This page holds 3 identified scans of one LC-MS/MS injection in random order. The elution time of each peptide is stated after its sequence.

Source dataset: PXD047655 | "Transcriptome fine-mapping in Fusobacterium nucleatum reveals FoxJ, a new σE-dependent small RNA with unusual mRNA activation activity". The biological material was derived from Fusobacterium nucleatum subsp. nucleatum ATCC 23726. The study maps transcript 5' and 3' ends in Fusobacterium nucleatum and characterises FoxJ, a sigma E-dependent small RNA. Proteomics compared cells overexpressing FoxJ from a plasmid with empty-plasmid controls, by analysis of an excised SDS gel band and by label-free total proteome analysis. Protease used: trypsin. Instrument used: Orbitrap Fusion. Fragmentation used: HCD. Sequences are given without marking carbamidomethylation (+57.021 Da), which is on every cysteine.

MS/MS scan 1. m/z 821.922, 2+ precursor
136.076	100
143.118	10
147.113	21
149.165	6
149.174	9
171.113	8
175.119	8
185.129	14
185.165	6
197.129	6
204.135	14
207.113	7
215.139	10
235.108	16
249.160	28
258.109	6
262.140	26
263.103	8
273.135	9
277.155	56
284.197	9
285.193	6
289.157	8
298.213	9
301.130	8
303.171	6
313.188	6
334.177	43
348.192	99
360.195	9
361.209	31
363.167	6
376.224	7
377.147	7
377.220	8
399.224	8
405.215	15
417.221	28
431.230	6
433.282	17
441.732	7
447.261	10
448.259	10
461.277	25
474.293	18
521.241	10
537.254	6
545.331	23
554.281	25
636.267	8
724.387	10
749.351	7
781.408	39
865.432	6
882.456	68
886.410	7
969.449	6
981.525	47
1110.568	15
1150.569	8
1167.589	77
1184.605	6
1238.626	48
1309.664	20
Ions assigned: 175.12 (y1 +R), 417.22 (y4 +GAN), 554.28 (y5 +H), 724.39 (y7 +GI), 781.41 (y8 +G), 882.46 (y9 +T), 441.73 (y9^2), 981.53 (y10 +V), 1110.57 (y11 +E), 1167.59 (y12 +G), 1238.63 (y13 +A), 1309.66 (y14 +A), 171.11 (b2 +GL), 334.18 (b3 +Y), 405.22 (b4 +A), 537.25 (y5-NH3), 865.43 (y9-NH3), 1150.57 (y12-NH3), 143.12 (a2), 377.22 (a4), 207.11 (internal-YA-CO), 235.11 (internal-YA), 249.16 (internal-LY-CO), 258.11 (internal-AGE), 277.16 (internal-LY), 348.19 (internal-LYA), 363.17 (internal-YAAG), 136.08 (Imm-Y)
Assignment: GLYAAGEVTGGIHGANR (0.99)
tR = 62.0 min

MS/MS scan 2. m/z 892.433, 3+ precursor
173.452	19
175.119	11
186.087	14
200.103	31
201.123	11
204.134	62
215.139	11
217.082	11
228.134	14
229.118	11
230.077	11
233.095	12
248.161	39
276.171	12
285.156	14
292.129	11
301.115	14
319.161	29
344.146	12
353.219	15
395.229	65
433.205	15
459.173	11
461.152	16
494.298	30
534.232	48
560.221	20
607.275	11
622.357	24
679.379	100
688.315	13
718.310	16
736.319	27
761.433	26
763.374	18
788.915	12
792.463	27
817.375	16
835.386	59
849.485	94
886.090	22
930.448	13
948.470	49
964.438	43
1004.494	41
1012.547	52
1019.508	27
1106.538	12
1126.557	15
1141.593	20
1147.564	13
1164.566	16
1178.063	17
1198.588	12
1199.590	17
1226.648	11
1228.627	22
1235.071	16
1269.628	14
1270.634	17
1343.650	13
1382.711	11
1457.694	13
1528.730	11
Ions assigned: 248.16 (y2 +TK), 395.23 (y3 +F), 494.30 (y4 +V), 622.36 (y6 +GA), 679.38 (y7 +G), 792.46 (y8 +L), 849.49 (y9 +G), 1012.55 (y10 +Y), 1141.59 (y11 +E), 1228.63 (y12 +S), 1343.65 (y13 +D), 1457.69 (y14 +N), 1528.73 (y15 +A), 276.17 (b2 +FK), 607.28 (b5 +TDD), 736.32 (b6 +E), 835.39 (b7 +V), 948.47 (b8 +I), 1019.51 (b9 +A), 1147.56 (b10 +Q), 718.31 (b6-H2O), 817.38 (b7-H2O), 186.09 (internal-AN), 200.10 (internal-AQ), 201.12 (internal-EV-CO), 217.08 (internal-TD), 228.13 (internal-GLG), 229.12 (internal-EV), 230.08 (internal-ND), 285.16 (internal-GLGG), 301.12 (internal-AND), 344.15 (internal-DEV), 459.17 (internal-DDEV), 461.15 (internal-TDDE)
Assignment: FKTDDEVIAQANDSEYGLGGAVFTK (0.99)
Likely co-fragmented peptide: RDFDTTLDLTQIRPYGDTMNDGK (3+), giving 204.13 (y2), 319.16 (y3), 433.21 (y4), 534.23 (b4), 964.44 (b8)
tR = 90.1 min

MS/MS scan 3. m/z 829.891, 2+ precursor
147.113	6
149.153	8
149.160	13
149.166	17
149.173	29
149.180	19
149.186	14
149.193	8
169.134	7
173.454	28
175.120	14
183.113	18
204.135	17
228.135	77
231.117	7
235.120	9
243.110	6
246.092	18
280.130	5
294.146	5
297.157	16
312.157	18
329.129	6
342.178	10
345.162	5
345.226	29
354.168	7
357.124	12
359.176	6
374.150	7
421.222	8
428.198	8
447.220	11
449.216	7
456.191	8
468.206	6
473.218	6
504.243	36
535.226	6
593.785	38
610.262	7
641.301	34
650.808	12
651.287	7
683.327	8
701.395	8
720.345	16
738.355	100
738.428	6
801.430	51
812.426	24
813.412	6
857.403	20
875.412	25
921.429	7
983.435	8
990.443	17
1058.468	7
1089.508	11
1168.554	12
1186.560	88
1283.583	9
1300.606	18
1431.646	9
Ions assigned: 147.11 (y1 +K), 204.14 (y2 +G), 447.22 (y5 +GGE), 504.24 (y6 +G), 641.30 (y7 +H), 738.36 (y8 +P), 875.41 (y9 +H), 990.44 (y10 +D), 1089.51 (y11 +V), 1186.56 (y12 +P), 593.79 (y12^2), 1300.61 (y13 +N), 650.81 (y13^2), 1431.65 (y14 +M), 228.14 (b3 +GAV), 359.18 (b4 +M), 473.22 (b5 +N), 921.43 (b9), 720.35 (y8-H2O), 857.40 (y9-H2O), 1168.55 (y12-H2O), 1283.58 (y13-NH3), 456.19 (b5-NH3), 231.12 (internal-VM), 235.12 (internal-HP), 246.09 (internal-MN), 312.16 (internal-PVD), 345.16 (internal-VMN), 449.22 (internal-PVDH), 535.23 (internal-PHGGGE), 683.33 (internal-PVDHPH)
Assignment: GAVMNPVDHPHGGGEGK (0.99)
tR = 35.0 min